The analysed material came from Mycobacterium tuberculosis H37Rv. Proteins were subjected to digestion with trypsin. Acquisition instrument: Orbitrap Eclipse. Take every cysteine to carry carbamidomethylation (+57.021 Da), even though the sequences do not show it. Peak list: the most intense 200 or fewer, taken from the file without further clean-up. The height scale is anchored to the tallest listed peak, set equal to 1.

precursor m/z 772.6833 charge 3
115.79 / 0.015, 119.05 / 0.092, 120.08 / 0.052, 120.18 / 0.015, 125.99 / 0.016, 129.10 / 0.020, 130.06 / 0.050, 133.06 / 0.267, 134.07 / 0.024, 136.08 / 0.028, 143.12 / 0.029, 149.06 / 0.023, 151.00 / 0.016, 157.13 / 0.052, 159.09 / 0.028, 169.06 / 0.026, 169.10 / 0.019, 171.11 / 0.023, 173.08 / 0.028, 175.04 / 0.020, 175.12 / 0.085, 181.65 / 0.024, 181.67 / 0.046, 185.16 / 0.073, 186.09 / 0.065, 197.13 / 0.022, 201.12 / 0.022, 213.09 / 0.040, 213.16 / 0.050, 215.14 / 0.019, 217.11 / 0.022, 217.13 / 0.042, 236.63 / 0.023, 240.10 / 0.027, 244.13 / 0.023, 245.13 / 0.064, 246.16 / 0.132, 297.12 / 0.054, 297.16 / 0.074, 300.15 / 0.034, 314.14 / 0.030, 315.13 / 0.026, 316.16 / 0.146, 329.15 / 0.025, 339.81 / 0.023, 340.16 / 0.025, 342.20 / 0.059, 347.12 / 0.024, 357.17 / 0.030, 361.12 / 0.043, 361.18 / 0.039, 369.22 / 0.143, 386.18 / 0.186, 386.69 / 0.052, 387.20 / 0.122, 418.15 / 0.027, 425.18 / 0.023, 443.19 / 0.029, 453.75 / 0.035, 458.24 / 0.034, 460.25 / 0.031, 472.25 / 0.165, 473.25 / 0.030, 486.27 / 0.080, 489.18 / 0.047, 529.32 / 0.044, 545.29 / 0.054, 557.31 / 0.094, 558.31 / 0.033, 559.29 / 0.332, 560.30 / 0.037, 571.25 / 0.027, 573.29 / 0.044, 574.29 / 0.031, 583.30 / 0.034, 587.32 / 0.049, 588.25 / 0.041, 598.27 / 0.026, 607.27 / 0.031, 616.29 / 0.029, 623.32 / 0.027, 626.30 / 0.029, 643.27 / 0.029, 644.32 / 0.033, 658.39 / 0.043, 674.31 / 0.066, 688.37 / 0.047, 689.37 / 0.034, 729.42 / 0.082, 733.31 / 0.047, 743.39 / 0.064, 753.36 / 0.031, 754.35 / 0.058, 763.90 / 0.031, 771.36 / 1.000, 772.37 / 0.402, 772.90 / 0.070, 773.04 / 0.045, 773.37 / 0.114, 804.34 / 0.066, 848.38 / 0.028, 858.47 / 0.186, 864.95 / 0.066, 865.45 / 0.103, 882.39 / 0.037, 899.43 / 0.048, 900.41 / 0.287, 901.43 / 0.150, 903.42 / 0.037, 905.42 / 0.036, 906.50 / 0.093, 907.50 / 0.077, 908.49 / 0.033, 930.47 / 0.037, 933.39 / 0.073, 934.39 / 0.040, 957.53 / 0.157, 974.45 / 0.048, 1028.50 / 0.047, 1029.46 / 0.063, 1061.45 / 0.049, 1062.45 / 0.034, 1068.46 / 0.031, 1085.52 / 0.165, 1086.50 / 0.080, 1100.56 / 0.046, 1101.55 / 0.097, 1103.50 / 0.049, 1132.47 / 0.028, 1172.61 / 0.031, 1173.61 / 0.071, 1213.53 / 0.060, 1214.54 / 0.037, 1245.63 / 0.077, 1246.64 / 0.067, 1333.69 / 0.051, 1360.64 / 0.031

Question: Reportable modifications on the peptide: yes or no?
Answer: No reportable modification.

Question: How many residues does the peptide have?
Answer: Length: 21 residues.

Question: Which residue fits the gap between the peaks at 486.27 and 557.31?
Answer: The gap comes to 71.04. The residue that fits is alanine (A), residue mass 71.04.

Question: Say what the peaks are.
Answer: y5 559.29, y8 900.41, y7(2+) 386.18, y4 472.25, int APF 316.16, y2 246.16, int APFA 387.20, b6 557.31, y1 175.12, b5 486.27, y6 674.31, b7 743.39, y11 1213.53, y7-17 754.35, int EQG-18 297.12, y7(2+) isotope 386.69, imm(F) 120.08, b10 1103.50, b9 974.45, int PFAAWC 733.31, int CAEQ 489.18, a6 529.32, int CAE 361.12, y8-18 882.39, b8 903.42, b6 isotope 558.31, y7-18 753.36, y10-17 1068.46, y11(2+) 607.27, y4 isotope 473.25, int EQGQ 443.19, a2 143.12, imm(W) 159.09, int AWC 418.15, int EQG 315.13, y11-18(2+) 598.27, y6-17(2+) 329.15, y4(2+) 236.63, b2 171.11

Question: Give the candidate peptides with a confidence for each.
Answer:
1. VAPFAAWCAEQGQEPDSPEAR (secure)
Another precursor seems to contribute: ALDCGAVEAVVVDAR, 2+, precursor 772.89. Ions: b3 300.15, y3 361.18, y4 460.25, b6 588.25, y6 658.39, y7 729.42, y8 858.47, y9 957.53